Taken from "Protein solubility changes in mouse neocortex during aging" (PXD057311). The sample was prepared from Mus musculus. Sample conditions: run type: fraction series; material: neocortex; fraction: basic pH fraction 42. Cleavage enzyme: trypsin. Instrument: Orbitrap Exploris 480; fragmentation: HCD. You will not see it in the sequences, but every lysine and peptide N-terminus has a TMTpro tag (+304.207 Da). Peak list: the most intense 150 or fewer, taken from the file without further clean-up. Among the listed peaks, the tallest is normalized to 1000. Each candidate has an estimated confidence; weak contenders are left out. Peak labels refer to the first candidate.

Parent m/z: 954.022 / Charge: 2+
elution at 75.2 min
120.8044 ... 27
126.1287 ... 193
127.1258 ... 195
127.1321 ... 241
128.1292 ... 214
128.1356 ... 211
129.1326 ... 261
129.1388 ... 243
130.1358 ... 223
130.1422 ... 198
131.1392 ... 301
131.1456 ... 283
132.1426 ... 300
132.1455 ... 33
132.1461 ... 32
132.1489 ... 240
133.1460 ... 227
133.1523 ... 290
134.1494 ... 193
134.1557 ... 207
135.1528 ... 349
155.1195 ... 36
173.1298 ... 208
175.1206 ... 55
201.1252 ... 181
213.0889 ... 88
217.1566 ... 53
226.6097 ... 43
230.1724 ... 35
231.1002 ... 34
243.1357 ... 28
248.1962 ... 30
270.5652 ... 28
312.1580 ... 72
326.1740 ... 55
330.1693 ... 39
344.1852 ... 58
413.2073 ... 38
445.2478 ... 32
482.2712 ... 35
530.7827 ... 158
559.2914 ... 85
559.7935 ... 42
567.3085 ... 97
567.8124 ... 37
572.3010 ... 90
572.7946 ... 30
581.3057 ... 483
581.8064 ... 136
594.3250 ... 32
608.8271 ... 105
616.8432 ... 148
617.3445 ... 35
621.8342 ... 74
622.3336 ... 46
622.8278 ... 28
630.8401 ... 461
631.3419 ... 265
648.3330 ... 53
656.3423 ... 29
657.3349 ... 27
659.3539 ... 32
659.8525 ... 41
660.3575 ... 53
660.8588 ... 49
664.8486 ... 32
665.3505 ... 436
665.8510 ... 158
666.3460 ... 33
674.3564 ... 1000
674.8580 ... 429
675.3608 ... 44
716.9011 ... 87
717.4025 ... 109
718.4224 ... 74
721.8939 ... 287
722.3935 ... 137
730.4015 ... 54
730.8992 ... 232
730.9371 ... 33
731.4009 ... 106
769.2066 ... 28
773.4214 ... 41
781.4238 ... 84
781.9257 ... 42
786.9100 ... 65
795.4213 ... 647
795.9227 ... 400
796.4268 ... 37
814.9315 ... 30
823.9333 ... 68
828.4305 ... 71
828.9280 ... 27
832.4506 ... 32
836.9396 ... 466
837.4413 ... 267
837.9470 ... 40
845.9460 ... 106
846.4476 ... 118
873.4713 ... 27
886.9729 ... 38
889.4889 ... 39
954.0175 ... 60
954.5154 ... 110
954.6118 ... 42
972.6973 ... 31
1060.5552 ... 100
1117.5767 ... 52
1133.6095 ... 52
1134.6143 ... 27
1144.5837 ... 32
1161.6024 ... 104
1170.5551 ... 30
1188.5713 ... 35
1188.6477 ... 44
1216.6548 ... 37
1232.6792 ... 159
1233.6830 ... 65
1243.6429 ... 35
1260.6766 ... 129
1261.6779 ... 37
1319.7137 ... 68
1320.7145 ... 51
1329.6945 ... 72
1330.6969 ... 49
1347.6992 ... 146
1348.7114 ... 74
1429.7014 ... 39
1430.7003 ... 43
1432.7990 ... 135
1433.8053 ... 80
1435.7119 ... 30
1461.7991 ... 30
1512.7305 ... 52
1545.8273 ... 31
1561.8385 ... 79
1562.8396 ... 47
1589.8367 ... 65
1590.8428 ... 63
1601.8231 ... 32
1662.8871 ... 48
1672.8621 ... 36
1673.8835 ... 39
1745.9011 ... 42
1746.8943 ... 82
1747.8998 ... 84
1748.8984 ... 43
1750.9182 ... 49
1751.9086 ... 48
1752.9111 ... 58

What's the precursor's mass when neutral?
Neutral mass: 1906.029 Da; formula: (m/z − 1.00728) × 2.

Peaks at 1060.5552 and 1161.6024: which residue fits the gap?
A residue mass of 101.0477, that of threonine (T), matches the observed gap of 101.0472.

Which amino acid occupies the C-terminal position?
Residue: valine (V).

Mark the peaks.
- y2, 217.1566
- b3, 718.4224
- b5, 889.4889
- b7, 1060.5552
- b7²⁺, 530.7827
- b8, 1161.6024
- b8²⁺, 581.3057
- b9, 1260.6766
- b9²⁺, 630.8401
- b10, 1347.6992
- b10²⁺, 674.3564
- b11²⁺, 730.8992
- b12, 1589.8367
- b12²⁺, 795.4213
- b13²⁺, 845.9460
- y14-NH3, 1429.7014
- b8-NH3, 1144.5837
- b8-H2O²⁺, 572.3010
- b8-NH3²⁺, 572.7946
- b9-NH3, 1243.6429
- b9-H2O²⁺, 621.8342
- b10-H2O, 1329.6945
- b10-H2O²⁺, 665.3505
- b11-H2O²⁺, 721.8939
- b12-NH3²⁺, 786.9100
- b13-H2O, 1672.8621
- b13-H2O²⁺, 836.9396
- b14-NH3²⁺, 886.9729
- a8, 1133.6095
- a9, 1232.6792
- a10, 1319.7137
- a12, 1561.8385
- p²⁺, 954.0175
- int(TV-CO), 173.1298
- int(TV), 201.1252
- int(ET-H2O), 213.0889
- int(ET), 231.1002
- int(IE), 243.1357
- int(SIE-H2O), 312.1580
- int(IET-H2O), 326.1740
- int(SIE), 330.1693
- int(IET), 344.1852
- reporter, 126.1287
- reporter, 127.1258
- reporter, 127.1321
- reporter, 128.1292
- reporter, 128.1356
- reporter, 129.1326
- reporter, 129.1388
- reporter, 130.1358
- reporter, 130.1422
- reporter, 131.1392
- reporter, 131.1456
- reporter, 132.1426
- reporter, 132.1455
- reporter, 132.1461
- reporter, 132.1489
- reporter, 133.1460
- reporter, 133.1523
- reporter, 134.1494
- reporter, 134.1557
- reporter, 135.1528
- b8²⁺+i, 581.8064
- b9-H2O²⁺+i, 622.3336
- b9²⁺+i, 631.3419
- b10-H2O²⁺+i, 665.8510
- b10²⁺+i, 674.8580
- b10²⁺+2i, 675.3608
- b11-H2O²⁺+i, 722.3935
- b11²⁺+i, 731.4009
- b12²⁺+i, 795.9227
- b12²⁺+2i, 796.4268
- b13-H2O²⁺+i, 837.4413
- b13-H2O²⁺+2i, 837.9470
- b13²⁺+i, 846.4476
- p²⁺+i, 954.5154
- a8+i, 1134.6143
- a9+i, 1233.6830
- b9+i, 1261.6779
- a10+i, 1320.7145
- b10-H2O+i, 1330.6969
- b10+i, 1348.7114
- y14-NH3+i, 1430.7003
- a12+i, 1562.8396
- b12+i, 1590.8428

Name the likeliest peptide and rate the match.
RQEGNGNTVSIETVV
Chance of being right: 0.99

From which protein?
Proto-oncogene Mas (Mas1, P30554), residues 310 to 324; the same sequence is also encoded elsewhere (other genes: 1).

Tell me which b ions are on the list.
b3, b5, b7, b8, b9, b10, b11, b12 and b13.

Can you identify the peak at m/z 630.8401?
m/z 630.8401 is assigned as b9²⁺, that is, the first 9 residues (RQEGNGNTV), charge 2+.